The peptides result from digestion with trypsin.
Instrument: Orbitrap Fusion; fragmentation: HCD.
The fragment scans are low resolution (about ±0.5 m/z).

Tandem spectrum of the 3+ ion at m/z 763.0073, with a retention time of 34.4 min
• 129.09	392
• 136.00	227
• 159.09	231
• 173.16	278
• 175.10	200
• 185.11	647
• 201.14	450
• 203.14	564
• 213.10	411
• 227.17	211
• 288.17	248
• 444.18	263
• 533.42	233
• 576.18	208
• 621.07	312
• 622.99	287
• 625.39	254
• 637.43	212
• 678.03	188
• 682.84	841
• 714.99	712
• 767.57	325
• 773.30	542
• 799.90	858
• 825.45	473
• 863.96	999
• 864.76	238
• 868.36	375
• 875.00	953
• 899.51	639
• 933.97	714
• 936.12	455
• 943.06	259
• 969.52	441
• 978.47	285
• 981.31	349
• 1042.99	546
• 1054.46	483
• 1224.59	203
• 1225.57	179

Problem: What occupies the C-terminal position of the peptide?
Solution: The residue is alanine (A).

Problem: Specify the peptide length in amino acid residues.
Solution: 22 amino acid residues.

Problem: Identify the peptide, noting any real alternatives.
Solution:
1) AEEHISSSHGDVDYAQASAELA (confidence 99%)

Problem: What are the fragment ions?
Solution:
  136.00 imm. Y
  173.16 a2
  185.11 y2-H2O
  201.14 b2
  203.14 y2
  576.18 b11^2
  625.39 b12^2
  682.84 b13^2
  767.57 y15^2
  799.90 b15^2
  863.96 b16^2
  899.51 b17^2
  933.97 b18-H2O^2
  943.06 b18^2
  969.52 b19-H2O^2
  978.47 b9 or b19^2
  1042.99 b20^2